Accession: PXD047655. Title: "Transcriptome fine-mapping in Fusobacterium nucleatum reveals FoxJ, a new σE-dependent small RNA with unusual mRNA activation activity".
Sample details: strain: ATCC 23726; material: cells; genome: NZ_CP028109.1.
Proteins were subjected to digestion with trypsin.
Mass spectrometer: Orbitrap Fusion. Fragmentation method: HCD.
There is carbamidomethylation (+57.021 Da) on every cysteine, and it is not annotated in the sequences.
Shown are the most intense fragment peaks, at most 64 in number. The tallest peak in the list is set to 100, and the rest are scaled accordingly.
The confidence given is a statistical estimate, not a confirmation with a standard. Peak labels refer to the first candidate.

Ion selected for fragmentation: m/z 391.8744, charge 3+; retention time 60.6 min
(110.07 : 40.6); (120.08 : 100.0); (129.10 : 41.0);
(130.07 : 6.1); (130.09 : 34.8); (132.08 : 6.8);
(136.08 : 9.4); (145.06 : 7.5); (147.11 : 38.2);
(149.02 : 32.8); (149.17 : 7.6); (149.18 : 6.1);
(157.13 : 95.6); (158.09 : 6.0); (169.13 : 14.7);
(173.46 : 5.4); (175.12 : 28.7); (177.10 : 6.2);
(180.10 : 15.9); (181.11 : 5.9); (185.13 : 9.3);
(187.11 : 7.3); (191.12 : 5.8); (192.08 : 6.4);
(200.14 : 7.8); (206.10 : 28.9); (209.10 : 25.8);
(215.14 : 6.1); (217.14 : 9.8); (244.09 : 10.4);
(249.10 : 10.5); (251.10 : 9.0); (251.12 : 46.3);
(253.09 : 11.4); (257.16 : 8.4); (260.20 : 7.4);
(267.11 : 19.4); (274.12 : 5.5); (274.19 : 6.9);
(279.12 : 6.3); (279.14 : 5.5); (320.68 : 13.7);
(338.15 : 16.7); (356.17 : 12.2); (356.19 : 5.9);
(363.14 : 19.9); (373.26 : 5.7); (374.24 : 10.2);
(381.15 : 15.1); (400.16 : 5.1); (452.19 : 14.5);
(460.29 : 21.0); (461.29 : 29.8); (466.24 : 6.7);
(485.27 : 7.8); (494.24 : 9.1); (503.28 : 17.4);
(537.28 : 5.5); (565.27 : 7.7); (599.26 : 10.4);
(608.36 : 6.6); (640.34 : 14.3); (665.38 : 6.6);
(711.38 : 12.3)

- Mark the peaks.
  110.07: immonium H
120.08: immonium F
129.10: y1-H2O
130.09: y1-NH3
147.11: y1
157.13: a2
185.13: b2
260.20: y2
320.68: y5^2+
338.15: internal-AHE
356.17: internal-FAH
356.19: y6^2+
363.14: internal-HEN-H2O
374.24: y3
381.15: internal-HEN
452.19: internal-AHEN
485.27: y4-H2O
494.24: internal-HENI
503.28: y4
640.34: y5
711.38: y6

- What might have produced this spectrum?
  AIMFAHENIK (confidence 0.99)

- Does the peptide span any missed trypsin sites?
  None present.

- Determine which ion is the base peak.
  Identity of m/z 120.08: immonium F - the immonium ion of phenylalanine.

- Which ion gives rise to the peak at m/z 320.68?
  What appears at m/z 320.68 is y5^2+, namely the last 5 residues (HENIK), charge 2+.